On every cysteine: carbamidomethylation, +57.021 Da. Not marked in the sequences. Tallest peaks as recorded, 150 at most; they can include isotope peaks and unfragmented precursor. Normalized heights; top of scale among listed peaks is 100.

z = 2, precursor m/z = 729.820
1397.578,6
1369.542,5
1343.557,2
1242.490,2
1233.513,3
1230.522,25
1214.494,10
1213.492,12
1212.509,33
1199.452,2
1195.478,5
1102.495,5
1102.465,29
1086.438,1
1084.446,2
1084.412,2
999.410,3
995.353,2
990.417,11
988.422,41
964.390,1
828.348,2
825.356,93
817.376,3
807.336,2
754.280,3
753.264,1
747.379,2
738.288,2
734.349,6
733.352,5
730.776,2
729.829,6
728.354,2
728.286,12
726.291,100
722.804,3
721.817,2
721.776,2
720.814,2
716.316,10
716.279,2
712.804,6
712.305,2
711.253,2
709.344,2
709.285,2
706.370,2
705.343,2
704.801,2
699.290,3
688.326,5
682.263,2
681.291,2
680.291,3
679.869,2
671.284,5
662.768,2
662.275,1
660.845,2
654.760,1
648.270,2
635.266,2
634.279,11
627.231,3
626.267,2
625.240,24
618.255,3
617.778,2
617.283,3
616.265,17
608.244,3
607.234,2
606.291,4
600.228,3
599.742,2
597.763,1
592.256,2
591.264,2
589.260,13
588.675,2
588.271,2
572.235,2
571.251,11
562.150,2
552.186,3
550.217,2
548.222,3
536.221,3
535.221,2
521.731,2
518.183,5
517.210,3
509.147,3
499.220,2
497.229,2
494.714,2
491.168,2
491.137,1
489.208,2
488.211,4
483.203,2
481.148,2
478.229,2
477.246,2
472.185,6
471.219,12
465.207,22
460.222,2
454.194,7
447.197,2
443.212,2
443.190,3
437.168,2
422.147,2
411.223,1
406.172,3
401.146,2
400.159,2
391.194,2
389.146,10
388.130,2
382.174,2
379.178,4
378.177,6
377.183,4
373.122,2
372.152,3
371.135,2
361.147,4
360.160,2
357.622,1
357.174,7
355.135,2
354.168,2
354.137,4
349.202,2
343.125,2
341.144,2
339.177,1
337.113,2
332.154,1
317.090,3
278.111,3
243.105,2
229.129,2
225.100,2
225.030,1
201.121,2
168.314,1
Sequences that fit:
1. VEQNYVTCSCAK (confident, 99%)
PTMs: only the fixed ones; Share of listed intensity explained: 61%; Bonds covered: 9 of 11; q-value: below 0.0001; Precursor neutral mass: 1457.625 Da; Order not shown by the fragments: C10-K12
Annotation: a2 at 201.121; int. NY at 278.111; y6-NH3^2 at 355.135; b3 at 357.174; int. EQN at 372.152; int. NYV at 377.183; y3 at 378.177; int. QNY at 406.172; y4-H2O at 447.197; b4-NH3 at 454.194; y4 at 465.207; b4 at 471.219; int. NYVT at 478.229; y8^2 at 494.714; int. TCSC at 509.147; a5 at 606.291; y5-H2O at 607.234; b5-H2O at 616.265; y5 at 625.240; b5 at 634.279; y11-H2O^2 at 671.284; y11^2 at 680.291; b6-NH3 at 716.316; precursor-H2O^2 at 720.814; y6 at 726.291; b6 at 733.352; y7-H2O at 807.336; b7-NH3 at 817.376; y7 at 825.356; y8 at 988.422; y9-H2O at 1084.446; y9 at 1102.465; y10-H2O at 1212.509; y10-NH3 at 1213.492; y10-NH3+i at 1214.494; y10 at 1230.522

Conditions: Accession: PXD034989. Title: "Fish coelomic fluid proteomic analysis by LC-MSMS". The proteins were cleaved with trypsin. Spectra from timsTOF Pro.